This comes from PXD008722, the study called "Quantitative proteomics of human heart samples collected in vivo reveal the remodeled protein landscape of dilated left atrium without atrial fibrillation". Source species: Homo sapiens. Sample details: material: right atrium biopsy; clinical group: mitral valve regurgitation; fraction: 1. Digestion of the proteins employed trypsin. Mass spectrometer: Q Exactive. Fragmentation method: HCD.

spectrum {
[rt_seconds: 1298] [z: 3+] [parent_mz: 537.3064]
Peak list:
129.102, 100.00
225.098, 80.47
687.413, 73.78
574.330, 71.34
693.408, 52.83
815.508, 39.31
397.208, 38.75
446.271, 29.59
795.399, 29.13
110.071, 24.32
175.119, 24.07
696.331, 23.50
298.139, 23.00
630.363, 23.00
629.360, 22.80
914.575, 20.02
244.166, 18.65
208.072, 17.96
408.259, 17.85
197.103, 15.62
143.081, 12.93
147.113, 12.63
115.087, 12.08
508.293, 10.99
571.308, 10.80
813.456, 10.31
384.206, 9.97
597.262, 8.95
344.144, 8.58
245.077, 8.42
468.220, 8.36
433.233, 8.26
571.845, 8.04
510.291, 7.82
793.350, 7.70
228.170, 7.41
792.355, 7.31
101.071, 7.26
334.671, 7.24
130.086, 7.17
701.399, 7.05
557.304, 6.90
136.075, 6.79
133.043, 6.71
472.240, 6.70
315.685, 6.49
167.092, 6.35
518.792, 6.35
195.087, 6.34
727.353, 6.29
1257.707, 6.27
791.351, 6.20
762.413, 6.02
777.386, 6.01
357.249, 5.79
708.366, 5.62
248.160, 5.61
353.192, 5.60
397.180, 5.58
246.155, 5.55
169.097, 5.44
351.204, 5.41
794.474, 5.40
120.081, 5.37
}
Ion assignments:
y1 175.119
y2 246.155
y4 446.271
y5 574.330
y6 687.413
y7 815.508
y7++ 408.259
y8 914.575
y10++ 571.845
y11 1257.707
y11++ 629.360
y12++ 693.408
y13+++ 508.293
b2 225.098
b3 353.192
b4 468.220
b5 597.262
b6 696.331
b7 795.399
b9++ 518.792
y5-NH3 557.304
b7-H2O 777.386
a2 197.103
int. VK 228.170
int. DE 245.077
int. DEV 344.144
int. KDEV 472.240
immonium Q 101.071
immonium H 110.071
Assignment: SHKDEVVKIQSLAR - very high, 99%
Mods: none
Chemical formula: C69H120N22O22
Error: +1.6 ppm
Matched intensity: 59%
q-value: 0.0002
From protein: Ras GTPase-activating-like protein IQGAP1 (IQGAP1, P46940)
Protein positions: 804-817
Taxon: Homo sapiens
Neutral mass: 1608.897 Da